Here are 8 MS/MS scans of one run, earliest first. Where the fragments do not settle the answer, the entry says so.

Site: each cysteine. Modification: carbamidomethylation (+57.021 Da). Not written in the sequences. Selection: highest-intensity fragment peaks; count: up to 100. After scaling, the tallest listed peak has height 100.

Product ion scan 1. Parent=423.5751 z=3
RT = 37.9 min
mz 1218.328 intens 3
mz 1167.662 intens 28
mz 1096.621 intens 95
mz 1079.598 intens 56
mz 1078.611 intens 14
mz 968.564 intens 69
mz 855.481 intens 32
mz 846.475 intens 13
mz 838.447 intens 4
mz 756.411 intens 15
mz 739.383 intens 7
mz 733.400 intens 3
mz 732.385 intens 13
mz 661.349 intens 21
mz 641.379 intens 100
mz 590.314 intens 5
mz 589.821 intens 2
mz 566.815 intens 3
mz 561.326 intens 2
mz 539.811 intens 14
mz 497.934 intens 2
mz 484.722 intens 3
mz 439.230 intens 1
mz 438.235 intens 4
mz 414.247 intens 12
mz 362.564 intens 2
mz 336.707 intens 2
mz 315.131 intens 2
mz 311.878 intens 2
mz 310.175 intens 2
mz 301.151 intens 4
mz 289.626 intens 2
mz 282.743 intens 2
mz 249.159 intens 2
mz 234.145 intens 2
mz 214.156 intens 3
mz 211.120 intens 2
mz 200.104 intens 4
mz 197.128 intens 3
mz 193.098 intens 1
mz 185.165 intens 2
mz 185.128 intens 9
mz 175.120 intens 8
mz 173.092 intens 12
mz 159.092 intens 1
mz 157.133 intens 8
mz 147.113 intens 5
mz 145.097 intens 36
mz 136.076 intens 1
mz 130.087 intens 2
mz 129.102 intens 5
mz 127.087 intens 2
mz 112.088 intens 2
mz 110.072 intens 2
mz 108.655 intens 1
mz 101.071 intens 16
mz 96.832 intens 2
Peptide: TAQIVDARPAAR (0.99)
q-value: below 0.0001
Assigned peaks: {"immonium Q": 101.07, "immonium R-NH3": 112.09, "a2": 145.10, "b2": 173.09, "y1": 175.12, "internal AQ": 200.10, "b3": 301.15, "y4": 414.25, "y10-H2O^2": 539.81, "y6": 641.38, "y7-NH3": 739.38, "y7": 756.41, "b8-NH3": 838.45, "y9": 968.56, "y10-H2O": 1078.61, "y10-NH3": 1079.60, "y10": 1096.62, "y11": 1167.66}

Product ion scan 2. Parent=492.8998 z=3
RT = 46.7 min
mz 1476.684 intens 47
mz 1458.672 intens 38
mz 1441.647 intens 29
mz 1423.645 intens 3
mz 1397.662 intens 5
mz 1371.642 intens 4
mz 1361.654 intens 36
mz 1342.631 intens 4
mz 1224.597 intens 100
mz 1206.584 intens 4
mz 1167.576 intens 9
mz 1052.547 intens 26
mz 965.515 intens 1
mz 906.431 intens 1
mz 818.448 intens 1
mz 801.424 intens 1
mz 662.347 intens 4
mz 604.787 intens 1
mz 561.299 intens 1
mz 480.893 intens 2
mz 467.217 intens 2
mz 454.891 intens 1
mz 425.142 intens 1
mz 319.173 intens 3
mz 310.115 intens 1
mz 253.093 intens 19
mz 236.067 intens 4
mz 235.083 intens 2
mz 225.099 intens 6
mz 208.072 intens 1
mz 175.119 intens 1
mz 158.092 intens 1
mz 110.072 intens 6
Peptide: DHGDSFRTLESGR (0.99)
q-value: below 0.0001
Assigned peaks: {"immonium H": 110.07, "y1-NH3": 158.09, "y1": 175.12, "a2": 225.10, "b2-H2O": 235.08, "b2": 253.09, "b3": 310.12, "y3": 319.17, "b4": 425.14, "y5": 561.30, "y6": 662.35, "y7-NH3": 801.42, "y7": 818.45, "y8": 965.52, "y9": 1052.55, "y10": 1167.58, "y11-H2O": 1206.58, "y11": 1224.60, "y12": 1361.65, "precursor": 1476.68}

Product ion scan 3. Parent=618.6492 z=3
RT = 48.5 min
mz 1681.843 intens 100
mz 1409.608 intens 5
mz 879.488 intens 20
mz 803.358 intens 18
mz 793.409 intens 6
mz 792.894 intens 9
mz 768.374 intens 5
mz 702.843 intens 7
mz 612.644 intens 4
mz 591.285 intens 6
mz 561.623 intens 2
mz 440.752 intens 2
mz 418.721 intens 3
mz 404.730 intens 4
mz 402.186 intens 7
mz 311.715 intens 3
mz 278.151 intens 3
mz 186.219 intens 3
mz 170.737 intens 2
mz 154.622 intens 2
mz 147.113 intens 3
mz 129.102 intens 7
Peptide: ATPPKLEDKAPDSPEMK (0.90)
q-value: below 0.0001
Assigned peaks: {"y1-H2O": 129.10, "y1": 147.11, "y2": 278.15, "y7^2": 402.19, "y5": 591.29, "precursor-H2O^3": 612.64, "y14^2": 792.89, "y7": 803.36, "y15": 1681.84}

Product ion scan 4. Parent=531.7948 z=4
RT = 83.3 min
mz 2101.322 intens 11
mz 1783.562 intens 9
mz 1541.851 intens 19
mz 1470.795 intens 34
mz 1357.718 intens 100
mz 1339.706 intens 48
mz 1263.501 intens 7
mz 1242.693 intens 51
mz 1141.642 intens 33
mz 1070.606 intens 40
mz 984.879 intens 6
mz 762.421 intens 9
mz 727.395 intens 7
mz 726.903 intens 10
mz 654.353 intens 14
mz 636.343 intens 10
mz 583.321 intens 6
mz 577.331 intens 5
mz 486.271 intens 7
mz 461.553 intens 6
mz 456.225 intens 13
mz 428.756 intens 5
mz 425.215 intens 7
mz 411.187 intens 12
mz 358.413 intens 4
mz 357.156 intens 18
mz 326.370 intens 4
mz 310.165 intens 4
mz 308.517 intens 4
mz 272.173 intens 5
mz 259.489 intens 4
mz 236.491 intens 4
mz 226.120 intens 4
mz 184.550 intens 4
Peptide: KTPQQALDTAVDRGNQLLR (0.90)
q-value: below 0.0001
Assigned peaks: {"internal PQ": 226.12, "internal PQQA": 425.22, "y7^2": 428.76, "y8^2": 486.27, "b5": 583.32, "b6-H2O": 636.34, "b6": 654.35, "y13-H2O^2": 726.90, "y13-NH3^2": 727.40, "y14-H2O^2": 762.42, "y9": 1070.61, "y10": 1141.64, "y11": 1242.69, "y12-H2O": 1339.71, "y12": 1357.72, "y13": 1470.80, "y14": 1541.85}

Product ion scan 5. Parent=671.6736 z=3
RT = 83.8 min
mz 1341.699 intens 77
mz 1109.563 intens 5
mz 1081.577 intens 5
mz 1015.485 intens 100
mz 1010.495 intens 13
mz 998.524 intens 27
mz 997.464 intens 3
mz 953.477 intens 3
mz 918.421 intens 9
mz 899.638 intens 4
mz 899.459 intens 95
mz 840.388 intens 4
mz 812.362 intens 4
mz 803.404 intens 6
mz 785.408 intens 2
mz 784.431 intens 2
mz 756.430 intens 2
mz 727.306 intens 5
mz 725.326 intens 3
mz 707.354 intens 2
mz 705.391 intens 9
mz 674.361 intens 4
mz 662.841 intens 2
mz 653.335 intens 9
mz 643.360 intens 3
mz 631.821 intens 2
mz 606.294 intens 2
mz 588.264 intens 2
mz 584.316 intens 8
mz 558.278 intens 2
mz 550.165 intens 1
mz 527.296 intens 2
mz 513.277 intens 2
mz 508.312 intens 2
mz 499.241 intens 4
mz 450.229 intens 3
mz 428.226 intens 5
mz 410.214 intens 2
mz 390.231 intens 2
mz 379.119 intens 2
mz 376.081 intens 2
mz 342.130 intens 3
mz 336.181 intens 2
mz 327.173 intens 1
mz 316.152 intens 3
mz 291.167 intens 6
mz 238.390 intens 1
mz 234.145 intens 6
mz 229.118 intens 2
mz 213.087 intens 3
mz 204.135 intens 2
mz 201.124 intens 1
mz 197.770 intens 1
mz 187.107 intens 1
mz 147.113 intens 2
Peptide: RGIEGASLDVPDEFVHSGK (0.99)
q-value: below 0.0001
Assigned peaks: {"y1": 147.11, "y2-NH3": 187.11, "internal SL": 201.12, "y2": 204.14, "internal PD": 213.09, "internal LD": 229.12, "y3": 291.17, "internal SLD": 316.15, "b7-H2O^2": 327.17, "b7^2": 336.18, "internal PDE": 342.13, "y4-H2O": 410.21, "y4": 428.23, "b9^2": 450.23, "y9-H2O^2": 499.24, "b5": 513.28, "y5": 527.30, "b6": 584.32, "internal PDEFV": 588.26, "y11-H2O^2": 606.29, "b7-H2O": 653.34, "y6": 674.36, "internal PDEFVH": 725.33, "b8": 784.43, "y7": 803.40, "b9": 899.46, "y9-H2O": 997.46, "b10": 998.52, "y9": 1015.49}

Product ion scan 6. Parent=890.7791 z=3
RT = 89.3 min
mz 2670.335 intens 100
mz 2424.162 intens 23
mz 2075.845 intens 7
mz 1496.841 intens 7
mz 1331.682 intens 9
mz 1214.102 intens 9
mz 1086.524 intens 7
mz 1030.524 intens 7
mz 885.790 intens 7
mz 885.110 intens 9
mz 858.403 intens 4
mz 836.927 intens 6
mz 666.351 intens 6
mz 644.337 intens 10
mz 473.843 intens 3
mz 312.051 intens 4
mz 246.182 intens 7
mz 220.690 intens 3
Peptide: [Gln->pyro-Glu]-QLEQEQMKQNVPSFRPGDTVEVK (0.60); alternatively something else (0.40)
Assigned peaks: {"y2": 246.18, "y12^2": 666.35, "y15^2": 836.93, "y18^2": 1030.52, "y19-NH3^2": 1086.52, "y12": 1331.68}

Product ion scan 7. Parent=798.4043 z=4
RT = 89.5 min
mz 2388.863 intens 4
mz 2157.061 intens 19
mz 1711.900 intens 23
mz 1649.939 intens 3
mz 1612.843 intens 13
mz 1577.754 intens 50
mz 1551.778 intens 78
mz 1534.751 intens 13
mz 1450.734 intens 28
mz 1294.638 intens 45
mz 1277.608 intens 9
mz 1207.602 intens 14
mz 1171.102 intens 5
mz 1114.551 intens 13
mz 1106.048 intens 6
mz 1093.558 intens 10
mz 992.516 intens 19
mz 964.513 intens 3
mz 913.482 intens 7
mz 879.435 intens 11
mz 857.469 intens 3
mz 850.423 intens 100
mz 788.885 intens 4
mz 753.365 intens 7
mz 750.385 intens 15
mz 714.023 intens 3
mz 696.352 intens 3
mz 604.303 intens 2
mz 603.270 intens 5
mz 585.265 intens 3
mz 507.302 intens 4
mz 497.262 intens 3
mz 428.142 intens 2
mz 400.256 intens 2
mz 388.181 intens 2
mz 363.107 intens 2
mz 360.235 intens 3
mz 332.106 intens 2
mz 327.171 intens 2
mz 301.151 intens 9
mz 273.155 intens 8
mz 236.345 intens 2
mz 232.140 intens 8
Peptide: SAKLPHDRYQTTTIVNTDDAIPGSGMFVR (0.90)
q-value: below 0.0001
Assigned peaks: {"internal TDD": 332.11, "b4": 400.26, "y6": 696.35, "b13^2": 750.39, "y7": 753.37, "y8": 850.42, "b16^2": 913.48, "b20-NH3^2": 1106.05, "b20^2": 1114.55, "b21^2": 1171.10, "b14": 1612.84, "b15": 1711.90, "b19": 2157.06}

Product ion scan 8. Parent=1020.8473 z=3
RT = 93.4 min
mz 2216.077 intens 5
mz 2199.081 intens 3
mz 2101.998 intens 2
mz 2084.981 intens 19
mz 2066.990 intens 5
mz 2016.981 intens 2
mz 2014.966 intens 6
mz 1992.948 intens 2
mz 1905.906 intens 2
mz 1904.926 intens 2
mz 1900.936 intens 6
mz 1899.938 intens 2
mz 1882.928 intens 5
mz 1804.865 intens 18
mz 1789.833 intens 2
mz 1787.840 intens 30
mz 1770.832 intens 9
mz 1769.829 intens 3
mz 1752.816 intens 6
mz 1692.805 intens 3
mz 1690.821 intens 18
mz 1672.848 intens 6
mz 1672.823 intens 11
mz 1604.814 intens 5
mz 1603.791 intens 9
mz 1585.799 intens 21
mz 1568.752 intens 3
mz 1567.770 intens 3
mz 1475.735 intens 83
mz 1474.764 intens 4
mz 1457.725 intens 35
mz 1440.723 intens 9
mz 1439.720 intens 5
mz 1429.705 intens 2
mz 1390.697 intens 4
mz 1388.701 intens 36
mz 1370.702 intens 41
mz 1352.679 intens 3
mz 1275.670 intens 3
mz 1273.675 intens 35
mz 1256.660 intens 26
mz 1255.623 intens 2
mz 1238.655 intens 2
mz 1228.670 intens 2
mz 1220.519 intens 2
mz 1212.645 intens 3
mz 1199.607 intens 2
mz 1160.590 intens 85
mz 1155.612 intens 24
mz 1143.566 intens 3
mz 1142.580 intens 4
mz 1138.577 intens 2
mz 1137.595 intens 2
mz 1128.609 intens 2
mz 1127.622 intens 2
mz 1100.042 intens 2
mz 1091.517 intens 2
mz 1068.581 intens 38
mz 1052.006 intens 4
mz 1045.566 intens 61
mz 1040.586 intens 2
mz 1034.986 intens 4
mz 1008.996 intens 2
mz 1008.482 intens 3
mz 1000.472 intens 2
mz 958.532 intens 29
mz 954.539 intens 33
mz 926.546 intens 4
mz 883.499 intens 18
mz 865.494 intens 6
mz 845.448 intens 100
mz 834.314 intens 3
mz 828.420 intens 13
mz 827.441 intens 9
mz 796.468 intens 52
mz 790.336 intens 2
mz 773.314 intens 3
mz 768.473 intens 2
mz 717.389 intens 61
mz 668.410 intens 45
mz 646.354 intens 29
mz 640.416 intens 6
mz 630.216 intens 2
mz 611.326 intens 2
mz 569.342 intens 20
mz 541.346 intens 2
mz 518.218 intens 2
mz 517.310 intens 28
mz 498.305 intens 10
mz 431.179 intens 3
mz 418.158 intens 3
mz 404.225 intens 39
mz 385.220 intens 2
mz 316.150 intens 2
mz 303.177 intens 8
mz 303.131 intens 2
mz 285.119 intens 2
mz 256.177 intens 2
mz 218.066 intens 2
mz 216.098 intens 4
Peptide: VRELAVQSANSTNSQSDLDSIQAEITQR (0.99)
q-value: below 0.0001
Assigned peaks: {"internal QS": 216.10, "b2": 256.18, "internal NST-H2O": 285.12, "internal NST": 303.13, "y2": 303.18, "internal SDL": 316.15, "b3": 385.22, "y3": 404.23, "internal SQSD": 418.16, "internal SDLD": 431.18, "b4": 498.31, "y4": 517.31, "a5": 541.35, "b5": 569.34, "a6": 640.42, "y5": 646.35, "b6": 668.41, "y6": 717.39, "a7": 768.47, "b7": 796.47, "y7-H2O": 827.44, "y7-NH3": 828.42, "y7": 845.45, "b8-H2O": 865.49, "b8": 883.50, "a9": 926.55, "b9": 954.54, "y8": 958.53, "b19^2": 1008.48, "a10": 1040.59, "y9": 1045.57, "b20^2": 1052.01, "b10": 1068.58, "a11": 1127.62, "b11-H2O": 1137.60, "b11-NH3": 1138.58, "y10-H2O": 1142.58, "y10-NH3": 1143.57, "b11": 1155.61, "y10": 1160.59, "a12": 1228.67, "b12-H2O": 1238.66, "b12": 1256.66, "y11": 1273.68, "b13": 1370.70, "y12": 1388.70, "b14-H2O": 1439.72, "b14": 1457.73, "y13": 1475.74, "b15-H2O": 1567.77, "b15": 1585.80, "y14": 1603.79, "b16": 1672.82, "y15": 1690.82, "b17-H2O": 1769.83, "b17-NH3": 1770.83, "b17": 1787.84, "y16": 1804.87, "b18-H2O": 1882.93, "b18": 1900.94, "y17": 1905.91, "y18": 1992.95, "b20-H2O": 2084.98, "b21": 2216.08}

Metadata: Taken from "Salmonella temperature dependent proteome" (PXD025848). Taxon: Salmonella enterica subsp. enterica serovar Typhimurium str. 14028S. Proteins were proteolysed with trypsin. Measurements were performed with Q Exactive as the instrument.